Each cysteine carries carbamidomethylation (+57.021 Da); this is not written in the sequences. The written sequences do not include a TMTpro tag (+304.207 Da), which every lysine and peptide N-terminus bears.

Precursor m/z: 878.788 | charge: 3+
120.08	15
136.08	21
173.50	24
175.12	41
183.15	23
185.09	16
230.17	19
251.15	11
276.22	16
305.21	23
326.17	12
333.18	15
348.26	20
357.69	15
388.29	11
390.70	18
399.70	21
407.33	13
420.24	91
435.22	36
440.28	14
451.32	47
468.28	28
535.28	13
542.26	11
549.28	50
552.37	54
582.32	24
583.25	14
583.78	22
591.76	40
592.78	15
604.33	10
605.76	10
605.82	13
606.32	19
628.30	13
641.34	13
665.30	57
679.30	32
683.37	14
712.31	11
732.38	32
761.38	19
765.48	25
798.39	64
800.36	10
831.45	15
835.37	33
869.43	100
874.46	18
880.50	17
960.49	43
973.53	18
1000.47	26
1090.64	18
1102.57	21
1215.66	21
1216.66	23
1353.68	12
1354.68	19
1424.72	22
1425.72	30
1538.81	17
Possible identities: {"DPSQVEHLASSLQLITECFR": "very strong, 99%"}
Mods: only the fixed ones; Formula: C108[13C]7H185N29[15N]2O37S; Matched intensity: 29%; Bonds covered: 10 of 19; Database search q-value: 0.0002; Stretches of unproven order: P2-S3, S10-I15, T16-F19
Ion assignments: 120.08 (imm(F)); 175.12 (y1); 305.21 (whole tag); 420.24 (b1); 549.28 (b7^2+); 604.33 (b3); 605.82 (b8^2+); 606.32 (b8^2+ 13C); 641.34 (b9^2+); 712.31 (y5); 732.38 (b4); 831.45 (b5); 960.49 (b6); 1353.68 (y11); 1354.68 (y11 13C); 1424.72 (y12); 1425.72 (y12 13C)
Probably mixed in: NGDENYM(ox)EFLEVLTEQLDR, 3+, precursor 879.09. Ions: 761.38 (y6); 874.46 (y7); 973.53 (y8); 1102.57 (y9); 1215.66 (y10)

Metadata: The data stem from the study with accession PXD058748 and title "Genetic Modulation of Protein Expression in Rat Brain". Sampled organism(s): Rattus norvegicus. Experimental condition: material: whole brain. Enzyme used for proteolysis: trypsin. Setup: Orbitrap Fusion, HCD.